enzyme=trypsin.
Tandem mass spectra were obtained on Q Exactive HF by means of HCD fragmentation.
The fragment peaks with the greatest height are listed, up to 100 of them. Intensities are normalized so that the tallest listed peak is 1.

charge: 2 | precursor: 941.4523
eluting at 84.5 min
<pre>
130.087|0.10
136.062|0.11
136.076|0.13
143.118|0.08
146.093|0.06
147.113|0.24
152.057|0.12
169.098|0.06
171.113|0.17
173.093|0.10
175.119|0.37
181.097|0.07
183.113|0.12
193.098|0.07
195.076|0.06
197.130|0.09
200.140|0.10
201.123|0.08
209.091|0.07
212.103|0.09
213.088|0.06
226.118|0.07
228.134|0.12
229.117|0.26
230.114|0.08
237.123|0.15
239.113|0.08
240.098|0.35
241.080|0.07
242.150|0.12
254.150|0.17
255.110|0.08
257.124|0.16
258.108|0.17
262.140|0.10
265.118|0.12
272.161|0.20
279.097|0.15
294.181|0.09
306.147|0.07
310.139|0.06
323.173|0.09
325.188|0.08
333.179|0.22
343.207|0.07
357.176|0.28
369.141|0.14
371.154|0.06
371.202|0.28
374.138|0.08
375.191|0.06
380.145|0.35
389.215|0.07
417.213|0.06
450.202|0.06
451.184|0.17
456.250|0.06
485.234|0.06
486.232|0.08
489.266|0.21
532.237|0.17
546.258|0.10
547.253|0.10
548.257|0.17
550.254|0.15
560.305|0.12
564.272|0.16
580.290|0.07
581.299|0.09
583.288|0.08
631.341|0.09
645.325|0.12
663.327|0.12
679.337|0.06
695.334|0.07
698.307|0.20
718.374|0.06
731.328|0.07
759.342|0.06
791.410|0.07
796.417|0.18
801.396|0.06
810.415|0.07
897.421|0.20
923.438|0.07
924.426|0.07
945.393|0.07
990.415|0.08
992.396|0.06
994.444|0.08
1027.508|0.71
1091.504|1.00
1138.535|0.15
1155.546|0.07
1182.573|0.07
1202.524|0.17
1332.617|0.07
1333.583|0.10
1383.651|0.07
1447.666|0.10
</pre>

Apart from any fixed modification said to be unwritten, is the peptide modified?
Yes. Modification list: oxidation on M10.

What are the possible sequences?
VATYDLQPEM[+15.9949]SAAGVADK
Confidence in the match: secure, 99%

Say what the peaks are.
y1-NH3 = 130.087; immonium Y = 136.076; a2 = 143.118; y1 = 147.113; b2 = 171.113; SAA-H2O internal = 212.103; AGV internal = 228.134; SAA internal = 230.114; b3-H2O = 254.150; y2 = 262.140; b3 = 272.161; y3 = 333.179; DLQ internal = 357.176; PEM[+15.9949] internal = 374.138; TYD internal = 380.145; b4-H2O = 417.213; ATYD internal = 451.184; y5 = 489.266; b5-H2O = 532.237; y11(2+) = 546.258; b5 = 550.254; y6 = 560.305; y7 = 631.341; b6-H2O = 645.325; b6 = 663.327; y8 = 718.374; y10 = 994.444; y11-CH4SO = 1027.508; y11 = 1091.504; y12-NH3 = 1202.524; y14 = 1447.666

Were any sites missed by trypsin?
None.